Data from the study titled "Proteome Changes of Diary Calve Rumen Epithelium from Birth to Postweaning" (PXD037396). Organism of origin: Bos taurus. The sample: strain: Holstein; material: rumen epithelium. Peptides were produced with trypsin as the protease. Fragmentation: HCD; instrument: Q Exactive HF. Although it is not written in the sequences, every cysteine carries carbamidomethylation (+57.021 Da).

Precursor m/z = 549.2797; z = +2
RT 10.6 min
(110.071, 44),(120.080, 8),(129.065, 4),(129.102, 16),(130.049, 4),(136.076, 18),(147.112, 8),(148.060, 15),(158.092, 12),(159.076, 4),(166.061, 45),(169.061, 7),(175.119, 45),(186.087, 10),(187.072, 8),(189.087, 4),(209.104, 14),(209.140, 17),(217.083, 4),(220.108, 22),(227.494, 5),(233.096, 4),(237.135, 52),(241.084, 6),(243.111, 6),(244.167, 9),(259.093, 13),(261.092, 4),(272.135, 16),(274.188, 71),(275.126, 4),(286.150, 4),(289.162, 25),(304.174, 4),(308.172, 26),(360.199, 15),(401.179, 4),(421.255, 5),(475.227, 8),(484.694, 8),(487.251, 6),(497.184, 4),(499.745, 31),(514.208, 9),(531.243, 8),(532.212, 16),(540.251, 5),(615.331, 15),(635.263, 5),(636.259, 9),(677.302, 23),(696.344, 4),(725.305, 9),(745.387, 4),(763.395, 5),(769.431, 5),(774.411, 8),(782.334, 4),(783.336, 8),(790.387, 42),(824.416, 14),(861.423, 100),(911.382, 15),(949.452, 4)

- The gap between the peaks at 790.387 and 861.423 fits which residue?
  The gap comes to 71.036. The residue that fits is alanine (A), residue mass 71.037.

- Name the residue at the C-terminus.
  Arginine (R)

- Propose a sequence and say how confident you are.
  VHAIQCDVR, 0.99

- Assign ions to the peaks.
  110.071 = imm H, 158.092 = y1-NH3+, 175.119 = y1+, 209.104 = HA internal, 209.140 = a2+, 237.135 = b2+, 274.188 = y2+, 275.126 = y4++, 308.172 = b3+, 421.255 = b4+, 499.745 = y8++, 532.212 = y4-NH3+, 677.302 = y5+, 790.387 = y6+, 861.423 = y7+

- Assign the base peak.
  The peak at m/z 861.423 comes from y7+, that is, the last 7 residues (AIQCDVR), charge 1+.

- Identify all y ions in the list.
  y1, y2, y4, y5, y6, y7 and y8.